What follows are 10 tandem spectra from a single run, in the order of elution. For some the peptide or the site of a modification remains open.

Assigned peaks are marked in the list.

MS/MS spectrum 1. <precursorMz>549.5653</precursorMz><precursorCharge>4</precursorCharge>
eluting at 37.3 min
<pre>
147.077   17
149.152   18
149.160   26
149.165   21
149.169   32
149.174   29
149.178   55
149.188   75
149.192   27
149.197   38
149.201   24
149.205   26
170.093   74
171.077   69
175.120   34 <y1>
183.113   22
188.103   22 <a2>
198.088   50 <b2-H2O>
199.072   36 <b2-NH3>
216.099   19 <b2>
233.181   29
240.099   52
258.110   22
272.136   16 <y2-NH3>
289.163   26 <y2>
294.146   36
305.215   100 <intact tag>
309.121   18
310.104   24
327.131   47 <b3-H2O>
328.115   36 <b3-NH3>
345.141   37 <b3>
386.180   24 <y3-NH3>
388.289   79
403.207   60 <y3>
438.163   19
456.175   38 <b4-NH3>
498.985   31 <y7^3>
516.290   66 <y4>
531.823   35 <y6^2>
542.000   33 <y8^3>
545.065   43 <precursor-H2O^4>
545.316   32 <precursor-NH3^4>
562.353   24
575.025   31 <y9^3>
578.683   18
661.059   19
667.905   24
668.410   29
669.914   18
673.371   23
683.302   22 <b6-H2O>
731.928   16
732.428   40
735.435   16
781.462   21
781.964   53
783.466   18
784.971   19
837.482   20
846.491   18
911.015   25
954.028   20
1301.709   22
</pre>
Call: QSEQVEK[TMTpro]NK[TMTpro]INNR
ID confidence: 0.99
Alternative assignments: -
Precursor mass error: +0.3 ppm; Intensity explained: 40%; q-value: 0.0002; Protein: Clathrin light chain B (Cltb, Q6IRU5); Observed mass: 2194.232 Da

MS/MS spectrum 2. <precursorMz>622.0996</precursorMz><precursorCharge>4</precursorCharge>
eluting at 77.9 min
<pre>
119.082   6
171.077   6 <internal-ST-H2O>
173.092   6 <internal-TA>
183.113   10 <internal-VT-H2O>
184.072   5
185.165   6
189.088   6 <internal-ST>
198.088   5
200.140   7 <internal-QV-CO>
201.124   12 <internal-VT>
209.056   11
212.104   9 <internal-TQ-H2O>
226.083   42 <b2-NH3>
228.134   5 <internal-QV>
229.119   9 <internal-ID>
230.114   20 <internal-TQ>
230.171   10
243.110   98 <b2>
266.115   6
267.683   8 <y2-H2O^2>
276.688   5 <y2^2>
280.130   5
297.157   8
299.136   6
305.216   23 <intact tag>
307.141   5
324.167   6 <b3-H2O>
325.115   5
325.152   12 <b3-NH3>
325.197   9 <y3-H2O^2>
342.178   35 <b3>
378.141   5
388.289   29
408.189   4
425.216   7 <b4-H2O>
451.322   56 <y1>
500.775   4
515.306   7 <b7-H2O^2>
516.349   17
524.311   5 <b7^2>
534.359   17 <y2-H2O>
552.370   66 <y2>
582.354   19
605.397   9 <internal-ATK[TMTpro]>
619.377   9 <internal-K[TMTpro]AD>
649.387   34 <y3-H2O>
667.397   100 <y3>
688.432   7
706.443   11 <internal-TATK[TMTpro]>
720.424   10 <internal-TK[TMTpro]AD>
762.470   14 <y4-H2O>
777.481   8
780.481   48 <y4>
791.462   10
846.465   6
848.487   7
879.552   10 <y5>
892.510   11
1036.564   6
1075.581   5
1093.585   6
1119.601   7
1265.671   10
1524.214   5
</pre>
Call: NQVTATK[TMTpro]ADGSTQVIDTK[TMTpro]
ID confidence: 0.90
Alternative assignments: -
Precursor mass error: +0.5 ppm; Intensity explained: 75%; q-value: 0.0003; Protein: Dihydrolipoyl dehydrogenase, mitochondrial (Dld, O08749); Observed mass: 2484.369 Da

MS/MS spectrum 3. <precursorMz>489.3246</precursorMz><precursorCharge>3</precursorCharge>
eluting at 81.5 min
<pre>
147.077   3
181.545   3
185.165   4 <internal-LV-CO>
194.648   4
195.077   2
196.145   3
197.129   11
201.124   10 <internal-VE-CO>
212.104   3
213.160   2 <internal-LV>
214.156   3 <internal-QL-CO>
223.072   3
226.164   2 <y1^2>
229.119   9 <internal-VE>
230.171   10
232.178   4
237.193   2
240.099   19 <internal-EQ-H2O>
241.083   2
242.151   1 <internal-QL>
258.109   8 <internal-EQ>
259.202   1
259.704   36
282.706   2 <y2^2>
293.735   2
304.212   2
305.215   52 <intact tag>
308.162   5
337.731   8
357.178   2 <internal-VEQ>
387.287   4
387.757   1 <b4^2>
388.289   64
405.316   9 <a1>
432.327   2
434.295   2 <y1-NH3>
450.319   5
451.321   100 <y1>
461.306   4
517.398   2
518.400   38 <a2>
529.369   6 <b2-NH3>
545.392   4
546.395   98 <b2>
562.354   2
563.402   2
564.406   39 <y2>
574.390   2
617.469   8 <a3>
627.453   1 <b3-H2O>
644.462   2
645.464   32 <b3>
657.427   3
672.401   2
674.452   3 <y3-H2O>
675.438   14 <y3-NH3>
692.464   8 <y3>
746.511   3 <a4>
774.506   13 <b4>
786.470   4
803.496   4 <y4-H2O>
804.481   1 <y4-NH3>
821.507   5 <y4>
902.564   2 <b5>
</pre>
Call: K[TMTpro]LVEQLK[TMTpro]
ID confidence: 0.70
Alternative assignments: another sequence or form 0.30
Observed mass: 1464.952 Da

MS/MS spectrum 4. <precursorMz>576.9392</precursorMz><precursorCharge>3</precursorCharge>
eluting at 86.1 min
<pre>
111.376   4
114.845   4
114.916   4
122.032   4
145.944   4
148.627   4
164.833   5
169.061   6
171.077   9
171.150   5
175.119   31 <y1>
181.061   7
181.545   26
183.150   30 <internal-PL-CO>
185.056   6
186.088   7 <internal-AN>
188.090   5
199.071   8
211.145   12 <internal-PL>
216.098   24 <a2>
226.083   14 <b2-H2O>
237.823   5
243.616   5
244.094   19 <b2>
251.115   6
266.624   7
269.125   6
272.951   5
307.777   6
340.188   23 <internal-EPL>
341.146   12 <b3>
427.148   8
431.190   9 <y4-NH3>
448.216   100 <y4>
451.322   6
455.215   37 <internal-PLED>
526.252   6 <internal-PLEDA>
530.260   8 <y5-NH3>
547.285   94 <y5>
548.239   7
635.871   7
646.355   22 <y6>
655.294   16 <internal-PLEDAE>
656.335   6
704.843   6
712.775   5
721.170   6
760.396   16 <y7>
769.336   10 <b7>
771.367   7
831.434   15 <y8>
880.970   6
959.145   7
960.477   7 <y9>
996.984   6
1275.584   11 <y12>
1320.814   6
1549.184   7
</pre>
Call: NEPLEDAEANVVGSER
ID confidence: 0.99
Alternative assignments: -
Precursor mass error: -0.3 ppm; Intensity explained: 69%; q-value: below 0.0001; Protein: Neurabin-1 (Ppp1r9a, H3BJD6); Observed mass: 1727.796 Da

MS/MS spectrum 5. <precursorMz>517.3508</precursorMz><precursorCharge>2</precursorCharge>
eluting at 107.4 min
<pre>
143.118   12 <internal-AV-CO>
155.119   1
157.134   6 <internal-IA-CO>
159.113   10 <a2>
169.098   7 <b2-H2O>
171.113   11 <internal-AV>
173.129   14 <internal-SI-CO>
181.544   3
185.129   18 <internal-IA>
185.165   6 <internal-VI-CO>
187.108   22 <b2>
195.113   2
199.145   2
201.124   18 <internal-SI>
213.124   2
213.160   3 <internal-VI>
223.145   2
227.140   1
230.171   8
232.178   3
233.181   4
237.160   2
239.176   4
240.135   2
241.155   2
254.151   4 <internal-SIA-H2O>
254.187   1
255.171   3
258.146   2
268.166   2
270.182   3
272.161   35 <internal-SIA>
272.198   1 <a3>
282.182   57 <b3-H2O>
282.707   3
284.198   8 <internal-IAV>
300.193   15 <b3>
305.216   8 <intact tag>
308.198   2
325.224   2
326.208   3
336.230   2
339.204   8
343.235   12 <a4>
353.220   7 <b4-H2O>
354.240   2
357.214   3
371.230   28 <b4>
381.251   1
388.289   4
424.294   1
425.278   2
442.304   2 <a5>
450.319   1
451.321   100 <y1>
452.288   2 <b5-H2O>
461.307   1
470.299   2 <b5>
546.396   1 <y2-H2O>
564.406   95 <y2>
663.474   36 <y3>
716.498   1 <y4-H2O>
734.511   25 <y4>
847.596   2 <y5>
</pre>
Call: VSIAVIK[TMTpro]
ID confidence: 0.98
Alternative assignments: -
Precursor mass error: +0.3 ppm; Intensity explained: 87%; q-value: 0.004; Protein: Dual specificity mitogen-activated protein kinase kinase 1 (Map2k1, P31938); Observed mass: 1032.687 Da

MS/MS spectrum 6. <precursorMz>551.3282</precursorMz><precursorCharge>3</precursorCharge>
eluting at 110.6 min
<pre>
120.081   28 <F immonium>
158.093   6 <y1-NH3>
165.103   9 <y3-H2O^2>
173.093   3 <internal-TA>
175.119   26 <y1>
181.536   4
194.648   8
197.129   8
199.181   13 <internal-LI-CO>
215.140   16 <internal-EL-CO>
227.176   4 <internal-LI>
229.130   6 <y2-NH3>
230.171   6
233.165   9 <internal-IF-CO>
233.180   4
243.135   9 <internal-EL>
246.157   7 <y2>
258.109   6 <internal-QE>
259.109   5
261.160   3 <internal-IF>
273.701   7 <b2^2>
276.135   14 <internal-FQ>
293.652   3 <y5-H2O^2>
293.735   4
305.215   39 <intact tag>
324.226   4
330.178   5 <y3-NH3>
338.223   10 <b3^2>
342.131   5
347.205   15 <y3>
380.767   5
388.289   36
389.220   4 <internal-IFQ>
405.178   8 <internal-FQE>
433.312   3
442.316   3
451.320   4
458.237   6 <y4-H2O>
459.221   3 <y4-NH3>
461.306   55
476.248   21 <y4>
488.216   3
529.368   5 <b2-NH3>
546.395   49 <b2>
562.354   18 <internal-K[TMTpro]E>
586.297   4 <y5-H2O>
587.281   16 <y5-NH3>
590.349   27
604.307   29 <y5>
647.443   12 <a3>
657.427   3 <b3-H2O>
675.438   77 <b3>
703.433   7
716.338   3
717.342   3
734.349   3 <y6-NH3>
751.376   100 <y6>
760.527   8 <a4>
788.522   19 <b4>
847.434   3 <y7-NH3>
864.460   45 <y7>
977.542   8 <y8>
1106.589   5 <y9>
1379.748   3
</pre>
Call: LK[TMTpro]ELIFQETAR
ID confidence: 0.99
Alternative assignments: -
Precursor mass error: -0.1 ppm; Intensity explained: 77%; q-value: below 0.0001; Protein: Mitogen-activated protein kinase 3 (Mapk3, Q63844); Observed mass: 1650.963 Da

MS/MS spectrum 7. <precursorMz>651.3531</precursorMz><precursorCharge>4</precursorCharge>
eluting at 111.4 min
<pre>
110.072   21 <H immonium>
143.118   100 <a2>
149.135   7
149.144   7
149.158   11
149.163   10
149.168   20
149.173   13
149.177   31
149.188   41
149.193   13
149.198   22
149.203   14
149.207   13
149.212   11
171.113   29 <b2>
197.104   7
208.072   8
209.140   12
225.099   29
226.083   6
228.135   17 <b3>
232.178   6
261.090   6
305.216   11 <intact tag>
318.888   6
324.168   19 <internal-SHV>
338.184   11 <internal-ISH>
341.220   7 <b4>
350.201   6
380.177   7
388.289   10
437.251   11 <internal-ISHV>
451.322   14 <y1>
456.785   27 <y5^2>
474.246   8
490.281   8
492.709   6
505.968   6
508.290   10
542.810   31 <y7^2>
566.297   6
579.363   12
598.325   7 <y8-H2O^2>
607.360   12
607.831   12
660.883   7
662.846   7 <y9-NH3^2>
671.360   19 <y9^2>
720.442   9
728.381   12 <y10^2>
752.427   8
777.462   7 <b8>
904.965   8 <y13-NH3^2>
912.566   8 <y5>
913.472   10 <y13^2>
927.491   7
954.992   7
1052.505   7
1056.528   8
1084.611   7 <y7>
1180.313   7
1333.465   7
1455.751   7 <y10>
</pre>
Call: AVGLISHVLEQNQEGDAAYRK[TMTpro]
ID confidence: 0.90
Alternative assignments: -
Precursor mass error: -0.1 ppm; Intensity explained: 46%; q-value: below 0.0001; Protein: Methylglutaconyl-CoA hydratase, mitochondrial (Auh, Q9JLZ3); Observed mass: 2601.383 Da

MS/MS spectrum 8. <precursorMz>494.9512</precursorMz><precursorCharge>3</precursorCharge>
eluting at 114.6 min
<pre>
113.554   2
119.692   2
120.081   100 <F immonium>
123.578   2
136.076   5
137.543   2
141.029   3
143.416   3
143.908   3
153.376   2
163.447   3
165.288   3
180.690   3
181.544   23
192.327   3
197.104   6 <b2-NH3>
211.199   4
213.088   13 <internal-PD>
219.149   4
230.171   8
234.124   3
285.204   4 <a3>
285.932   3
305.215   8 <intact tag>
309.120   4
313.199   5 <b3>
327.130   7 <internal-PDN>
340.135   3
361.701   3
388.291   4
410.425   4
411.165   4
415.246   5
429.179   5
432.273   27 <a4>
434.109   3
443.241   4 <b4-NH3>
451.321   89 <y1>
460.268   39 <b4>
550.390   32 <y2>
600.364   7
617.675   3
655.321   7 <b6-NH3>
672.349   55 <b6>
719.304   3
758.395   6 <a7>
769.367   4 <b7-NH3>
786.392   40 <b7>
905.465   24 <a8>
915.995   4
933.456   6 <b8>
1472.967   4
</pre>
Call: RGVFPDNFVK[TMTpro]
ID confidence: 0.99
Alternative assignments: -
Precursor mass error: +0.2 ppm; Intensity explained: 78%; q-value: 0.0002; Protein: SH3 domain-containing kinase-binding protein 1 (Sh3kbp1, Q8R550); Observed mass: 1481.832 Da

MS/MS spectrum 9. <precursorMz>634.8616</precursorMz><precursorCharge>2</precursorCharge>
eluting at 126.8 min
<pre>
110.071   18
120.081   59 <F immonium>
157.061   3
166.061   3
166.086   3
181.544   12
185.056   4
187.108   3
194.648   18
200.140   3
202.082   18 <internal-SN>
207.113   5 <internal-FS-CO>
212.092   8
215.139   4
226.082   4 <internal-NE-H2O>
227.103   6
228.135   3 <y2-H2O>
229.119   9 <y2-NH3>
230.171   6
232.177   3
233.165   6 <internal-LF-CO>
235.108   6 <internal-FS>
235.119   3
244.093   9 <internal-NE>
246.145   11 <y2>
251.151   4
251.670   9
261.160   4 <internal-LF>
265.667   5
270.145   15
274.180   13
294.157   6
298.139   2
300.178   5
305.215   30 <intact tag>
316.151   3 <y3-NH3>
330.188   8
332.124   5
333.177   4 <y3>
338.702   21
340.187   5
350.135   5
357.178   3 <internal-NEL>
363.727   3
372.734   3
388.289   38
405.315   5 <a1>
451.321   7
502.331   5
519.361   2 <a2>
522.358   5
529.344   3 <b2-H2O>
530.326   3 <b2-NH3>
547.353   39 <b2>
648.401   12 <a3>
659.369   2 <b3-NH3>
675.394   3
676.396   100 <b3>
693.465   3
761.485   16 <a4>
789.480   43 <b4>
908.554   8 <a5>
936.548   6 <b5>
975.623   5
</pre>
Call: K[TMTpro]NELFSNL
ID confidence: 0.70
Alternative assignments: [TMTpro]-KNELFSNL 0.05; another sequence or form 0.25
Positional isomers that this scan does not fully resolve.
Observed mass: 1267.709 Da

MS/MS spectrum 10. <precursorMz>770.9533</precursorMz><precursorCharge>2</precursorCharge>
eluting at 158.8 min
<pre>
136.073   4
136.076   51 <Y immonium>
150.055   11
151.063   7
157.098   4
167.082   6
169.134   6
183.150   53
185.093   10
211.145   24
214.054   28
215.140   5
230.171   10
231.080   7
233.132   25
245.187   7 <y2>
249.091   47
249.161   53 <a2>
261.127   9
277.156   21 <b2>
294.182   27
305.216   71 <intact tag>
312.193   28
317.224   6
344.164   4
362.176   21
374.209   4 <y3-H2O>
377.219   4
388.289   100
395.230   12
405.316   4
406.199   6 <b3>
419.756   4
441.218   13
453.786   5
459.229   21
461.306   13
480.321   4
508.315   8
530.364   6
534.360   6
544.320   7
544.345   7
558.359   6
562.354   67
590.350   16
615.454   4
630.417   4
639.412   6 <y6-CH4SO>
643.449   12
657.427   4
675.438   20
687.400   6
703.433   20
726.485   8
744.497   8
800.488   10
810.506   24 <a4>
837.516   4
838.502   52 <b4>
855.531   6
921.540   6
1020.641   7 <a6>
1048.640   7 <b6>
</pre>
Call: YLEK[TMTpro]PITM[Oxidation]LL
ID confidence: 0.55
Alternative assignments: another sequence or form 0.45
Observed mass: 1539.892 Da

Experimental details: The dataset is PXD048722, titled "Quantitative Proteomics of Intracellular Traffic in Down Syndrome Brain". The sample material stems from Mus musculus. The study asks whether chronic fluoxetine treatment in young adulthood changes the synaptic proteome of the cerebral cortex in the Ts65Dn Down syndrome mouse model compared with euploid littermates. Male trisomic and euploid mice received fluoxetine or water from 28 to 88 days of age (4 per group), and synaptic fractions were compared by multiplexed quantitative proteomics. Recorded for this sample: strain: Ts65Dn x B6C3F1 offspring; material: cerebral cortex synaptic fraction; extract: Triton-insoluble synaptic fraction. Proteolysis was carried out with trypsin. Measured on Orbitrap Fusion.